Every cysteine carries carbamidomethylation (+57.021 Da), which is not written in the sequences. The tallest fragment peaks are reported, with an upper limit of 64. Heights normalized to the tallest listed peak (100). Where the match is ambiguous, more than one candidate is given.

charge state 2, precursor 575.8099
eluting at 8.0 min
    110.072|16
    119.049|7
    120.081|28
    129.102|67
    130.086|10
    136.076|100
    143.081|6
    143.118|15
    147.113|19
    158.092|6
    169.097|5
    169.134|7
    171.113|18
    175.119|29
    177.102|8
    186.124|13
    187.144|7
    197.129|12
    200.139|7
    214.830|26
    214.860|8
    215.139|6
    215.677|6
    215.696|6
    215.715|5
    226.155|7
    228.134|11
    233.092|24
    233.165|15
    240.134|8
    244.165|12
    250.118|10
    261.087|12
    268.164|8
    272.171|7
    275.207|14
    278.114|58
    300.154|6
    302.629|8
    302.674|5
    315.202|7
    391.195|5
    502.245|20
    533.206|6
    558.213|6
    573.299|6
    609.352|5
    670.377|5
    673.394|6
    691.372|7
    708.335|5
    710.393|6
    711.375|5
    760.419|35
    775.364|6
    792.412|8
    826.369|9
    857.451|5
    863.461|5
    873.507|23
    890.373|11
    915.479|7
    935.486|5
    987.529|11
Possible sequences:
  YNLGEGLEKK, probability 0.99
Monoisotopic mass: 1149.6030 Da; Precursor error: +2.0 ppm; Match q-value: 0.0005; From protein: Elongation factor Ts, mitochondrial (LOC100836461, I1HXX8); Protein positions: 716-725; Neutral mass: 1149.605 Da
Matched peaks: 129.102 = y1-H2O, 130.086 = y1-NH3, 136.076 = immonium Y, 147.113 = y1, 250.118 = a2, 261.087 = b2-NH3, 275.207 = y2, 278.114 = b2, 300.154 = int(LGE), 391.195 = b3, 760.419 = y7, 873.507 = y8

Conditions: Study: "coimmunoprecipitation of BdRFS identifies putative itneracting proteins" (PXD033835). The specimen is from Brachypodium distachyon. Co-IP eluates run briefly on 12.5% SDS-PAGE, excised as single band, reduced, alkylated, in-gel trypsin digested; nanoLC on C18 PepMap 25 cm, 30 min gradient; Q Exactive HF-X top-15 DDA with HCD. Sample details: material: leaf; health: healthy; extract: co-immunoprecipitation eluate, in-gel trypsin digest. Protease: trypsin. Fragmented using HCD.